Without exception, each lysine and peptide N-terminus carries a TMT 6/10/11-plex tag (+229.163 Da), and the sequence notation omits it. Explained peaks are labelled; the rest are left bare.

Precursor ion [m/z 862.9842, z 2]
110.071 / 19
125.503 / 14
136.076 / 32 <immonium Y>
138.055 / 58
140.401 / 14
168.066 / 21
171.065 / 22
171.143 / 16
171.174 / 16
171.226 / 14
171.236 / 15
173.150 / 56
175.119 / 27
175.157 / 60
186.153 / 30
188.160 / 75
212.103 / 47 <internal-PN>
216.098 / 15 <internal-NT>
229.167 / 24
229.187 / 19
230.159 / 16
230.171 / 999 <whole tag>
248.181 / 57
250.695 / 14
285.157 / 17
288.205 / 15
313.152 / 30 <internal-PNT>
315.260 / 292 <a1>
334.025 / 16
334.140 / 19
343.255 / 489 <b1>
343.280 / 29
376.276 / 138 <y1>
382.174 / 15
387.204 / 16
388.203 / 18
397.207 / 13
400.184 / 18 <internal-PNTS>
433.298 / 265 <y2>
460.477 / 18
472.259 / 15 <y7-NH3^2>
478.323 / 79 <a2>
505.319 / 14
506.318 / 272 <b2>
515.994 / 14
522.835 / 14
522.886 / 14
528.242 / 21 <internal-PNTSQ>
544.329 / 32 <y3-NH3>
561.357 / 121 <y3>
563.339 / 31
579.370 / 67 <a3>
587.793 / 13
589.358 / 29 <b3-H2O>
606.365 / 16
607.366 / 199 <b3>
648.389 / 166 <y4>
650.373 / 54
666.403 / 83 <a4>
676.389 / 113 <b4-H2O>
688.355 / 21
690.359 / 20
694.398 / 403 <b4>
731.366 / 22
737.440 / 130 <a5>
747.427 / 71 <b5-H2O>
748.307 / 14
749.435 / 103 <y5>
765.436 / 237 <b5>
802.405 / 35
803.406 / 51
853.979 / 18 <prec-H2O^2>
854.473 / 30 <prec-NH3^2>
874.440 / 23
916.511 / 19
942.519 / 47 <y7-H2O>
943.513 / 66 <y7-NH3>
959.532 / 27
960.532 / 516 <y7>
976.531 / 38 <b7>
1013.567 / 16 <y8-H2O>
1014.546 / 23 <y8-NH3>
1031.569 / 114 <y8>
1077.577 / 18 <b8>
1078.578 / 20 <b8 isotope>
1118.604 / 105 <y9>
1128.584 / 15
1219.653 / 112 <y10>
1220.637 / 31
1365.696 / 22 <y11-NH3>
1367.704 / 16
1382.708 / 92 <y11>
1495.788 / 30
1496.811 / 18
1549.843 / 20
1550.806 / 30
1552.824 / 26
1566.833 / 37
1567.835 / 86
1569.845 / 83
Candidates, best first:
#1 LYTSAPNTSQGK: 99%
Elemental formula: C70[13C]8H127N17[15N]2O24
Calculated monoisotopic mass: 1723.9510 Da
Mass error: +1.6 ppm
Intensity explained: 79%
Protein: Deoxynucleotidyltransferase terminal-interacting protein 2 (DNTTIP2, Q5QJE6)
Taxon: Homo sapiens

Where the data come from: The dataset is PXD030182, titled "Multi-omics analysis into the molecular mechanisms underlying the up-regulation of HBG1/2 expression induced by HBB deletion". Origin (species): Homo sapiens. Sample details: strain: HUDEP2; material: cells; mixed conditions: wild type and HBB knockout. Enzyme used for proteolysis: trypsin. The measurements used LTQ Orbitrap as the mass spectrometer and HCD for fragmentation.